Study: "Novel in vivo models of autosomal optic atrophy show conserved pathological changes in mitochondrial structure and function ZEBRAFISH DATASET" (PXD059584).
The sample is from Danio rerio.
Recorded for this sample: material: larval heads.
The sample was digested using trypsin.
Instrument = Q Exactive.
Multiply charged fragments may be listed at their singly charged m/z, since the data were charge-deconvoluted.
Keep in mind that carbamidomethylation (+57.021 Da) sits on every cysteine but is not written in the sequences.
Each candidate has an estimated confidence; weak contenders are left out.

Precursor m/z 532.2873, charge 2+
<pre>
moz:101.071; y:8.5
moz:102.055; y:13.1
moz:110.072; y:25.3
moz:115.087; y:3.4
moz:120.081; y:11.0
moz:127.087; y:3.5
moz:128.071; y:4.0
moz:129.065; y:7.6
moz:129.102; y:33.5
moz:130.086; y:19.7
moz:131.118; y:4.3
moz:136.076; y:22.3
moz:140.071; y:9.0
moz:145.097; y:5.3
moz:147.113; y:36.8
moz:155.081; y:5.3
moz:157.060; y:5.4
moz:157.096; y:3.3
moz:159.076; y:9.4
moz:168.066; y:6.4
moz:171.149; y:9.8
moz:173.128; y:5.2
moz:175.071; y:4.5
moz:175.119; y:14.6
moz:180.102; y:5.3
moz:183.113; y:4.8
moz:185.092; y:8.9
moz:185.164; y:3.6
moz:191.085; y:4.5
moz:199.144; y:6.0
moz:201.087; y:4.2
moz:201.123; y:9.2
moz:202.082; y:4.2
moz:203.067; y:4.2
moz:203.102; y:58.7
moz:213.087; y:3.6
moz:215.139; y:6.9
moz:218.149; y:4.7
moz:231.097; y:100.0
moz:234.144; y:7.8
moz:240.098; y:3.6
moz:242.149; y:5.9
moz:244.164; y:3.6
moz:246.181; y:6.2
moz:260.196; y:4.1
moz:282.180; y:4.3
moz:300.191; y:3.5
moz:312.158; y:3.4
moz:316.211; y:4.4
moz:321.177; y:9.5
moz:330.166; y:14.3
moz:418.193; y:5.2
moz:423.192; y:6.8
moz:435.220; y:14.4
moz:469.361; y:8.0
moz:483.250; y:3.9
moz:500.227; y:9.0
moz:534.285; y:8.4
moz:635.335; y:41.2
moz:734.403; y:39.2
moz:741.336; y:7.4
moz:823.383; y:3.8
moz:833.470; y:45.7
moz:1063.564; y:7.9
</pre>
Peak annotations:
147.113 y1 +K
234.144 y2 +S
321.177 y3 +S
435.220 y4 +N
534.285 y5 +V
635.335 y6 +T
734.403 y7 +V
833.470 y8 +V
231.097 b2 +TE
330.166 b3 +V
129.102 y1-H2O
130.086 y1-NH3
418.193 y4-NH3
213.087 b2-H2O
312.158 b3-H2O
203.102 a2
1063.564 precursor
157.060 int(SS-H2O)
171.149 int(VV-CO)
173.128 int(VT-CO)
175.071 int(SS)
183.113 int(VT-H2O)
199.144 int(VV)
201.123 int(VT)
202.082 int(NS)
282.180 int(VVT-H2O)
300.191 int(VVT)
102.055 imm(E)
Best match: TEVVTVNSSK (confidence 99%)
Chemical formula: C44H78N12O18
Theoretical neutral mass: 1062.5557 Da
Explained intensity: 67%
Backbone bonds with an ion: 8 of 9
Species: Danio rerio
Measured neutral mass: 1062.560 Da